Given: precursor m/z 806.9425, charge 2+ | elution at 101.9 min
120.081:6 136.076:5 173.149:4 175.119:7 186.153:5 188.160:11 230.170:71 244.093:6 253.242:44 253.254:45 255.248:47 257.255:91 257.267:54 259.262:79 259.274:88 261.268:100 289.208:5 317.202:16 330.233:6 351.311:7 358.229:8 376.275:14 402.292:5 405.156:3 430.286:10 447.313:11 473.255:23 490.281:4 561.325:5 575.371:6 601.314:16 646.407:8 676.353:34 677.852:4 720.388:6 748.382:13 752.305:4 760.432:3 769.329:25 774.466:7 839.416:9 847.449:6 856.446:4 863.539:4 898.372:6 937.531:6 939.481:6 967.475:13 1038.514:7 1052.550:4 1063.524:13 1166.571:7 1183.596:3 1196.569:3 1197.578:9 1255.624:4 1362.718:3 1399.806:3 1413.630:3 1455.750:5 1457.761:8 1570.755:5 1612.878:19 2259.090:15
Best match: (tmt)-SLMDYQAQAK(tmt)
P(correct): 99%
Mods: a TMT 6/10/11-plex tag on the N-terminus and a TMT 6/10/11-plex tag on K10
Molecular formula: C65[13C]8H119N15[15N]2O21S
Calculated monoisotopic mass: 1611.8696 Da
Error: +0.5 ppm
Share of listed intensity explained: 25%
Bond coverage: 9 of 9
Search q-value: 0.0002
Ion assignments: 230.170 cleaved tag; 676.353 b4; 1612.878 p; 317.202 b1; 376.275 y1; 967.475 b6; 447.313 y2; 430.286 b2; 839.416 b5; 646.407 y4; 1166.571 b8; 1038.514 b7; 774.466 y5; 939.481 a6; 937.531 y6; 575.371 y3; 402.292 a2; 561.325 b3; 289.208 a1; 136.076 imm Y; 1052.550 y7; 1183.596 y8

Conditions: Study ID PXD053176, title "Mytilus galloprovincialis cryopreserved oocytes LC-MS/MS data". Sample species: Mytilus galloprovincialis. Experimental condition: material: oocytes; multiplexed conditions: seawater control, DMSO 1.5 M, ethylene glycol 1.5 M, each cryoprotectant with flash freezing or monitored slow freezing; fraction: 5. Proteins were subjected to digestion with trypsin. Source instrument: LTQ Orbitrap Elite.